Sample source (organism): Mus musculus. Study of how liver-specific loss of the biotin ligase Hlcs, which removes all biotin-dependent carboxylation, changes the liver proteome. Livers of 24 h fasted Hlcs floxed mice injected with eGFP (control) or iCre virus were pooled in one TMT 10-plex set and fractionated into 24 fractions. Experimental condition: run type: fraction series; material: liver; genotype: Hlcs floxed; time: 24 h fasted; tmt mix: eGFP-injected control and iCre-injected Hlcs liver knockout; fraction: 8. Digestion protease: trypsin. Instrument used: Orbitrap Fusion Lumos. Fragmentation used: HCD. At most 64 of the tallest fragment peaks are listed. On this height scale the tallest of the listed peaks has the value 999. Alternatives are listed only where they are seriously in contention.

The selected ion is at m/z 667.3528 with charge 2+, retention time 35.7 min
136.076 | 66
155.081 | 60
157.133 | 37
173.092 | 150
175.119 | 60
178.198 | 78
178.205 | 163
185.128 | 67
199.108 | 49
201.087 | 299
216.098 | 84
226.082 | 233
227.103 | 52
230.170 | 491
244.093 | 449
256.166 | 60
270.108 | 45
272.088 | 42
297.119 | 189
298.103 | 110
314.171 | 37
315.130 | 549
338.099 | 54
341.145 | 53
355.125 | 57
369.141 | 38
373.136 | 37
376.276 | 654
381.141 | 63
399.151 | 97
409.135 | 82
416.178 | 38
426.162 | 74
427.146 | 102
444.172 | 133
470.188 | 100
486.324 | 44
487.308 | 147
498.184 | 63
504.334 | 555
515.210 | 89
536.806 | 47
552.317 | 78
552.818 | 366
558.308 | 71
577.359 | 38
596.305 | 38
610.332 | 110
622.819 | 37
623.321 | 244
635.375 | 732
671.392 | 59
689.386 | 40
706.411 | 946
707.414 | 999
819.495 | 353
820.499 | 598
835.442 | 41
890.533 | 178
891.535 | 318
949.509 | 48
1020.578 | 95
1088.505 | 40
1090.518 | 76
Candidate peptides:
1. AENEALAMQK(tmt)	confident, 99%
Chemical formula: C53[13C]4H97N14[15N]O19S
Calculated monoisotopic mass: 1332.6910 Da
Mass error: +0.0 ppm
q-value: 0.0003
Organism: Mus musculus
Precursor neutral mass: 1332.691 Da
Residues the ladder does not order: A1-E2
Marked peaks: y1+ +K(tmt) 376.276; y2+ +Q 504.334; y3+ +M 635.375; y4+ +A 706.411; y5+ +L 819.495; y6+ +A 890.533; b2+ +AE 201.087; b3+ +N 315.130; b4+ +E 444.172; b5+ +A 515.210; y2-H2O+ 486.324; y2-NH3+ 487.308; y4-NH3+ 689.386; y8-H2O++ 558.308; y9-NH3++ 623.321; b3-H2O+ 297.119; b3-NH3+ 298.103; b4-H2O+ 426.162; b4-NH3+ 427.146; b5-NH3+ 498.184; a2+ 173.092; a4+ 416.178; AL-CO internal 157.133; AL internal 185.128; EN-CO internal 216.098; EN-H2O internal 226.082; EN internal 244.093; ALA internal 256.166; EAL internal 314.171; ENE-H2O internal 355.125; ENE internal 373.136; cleaved tag 230.170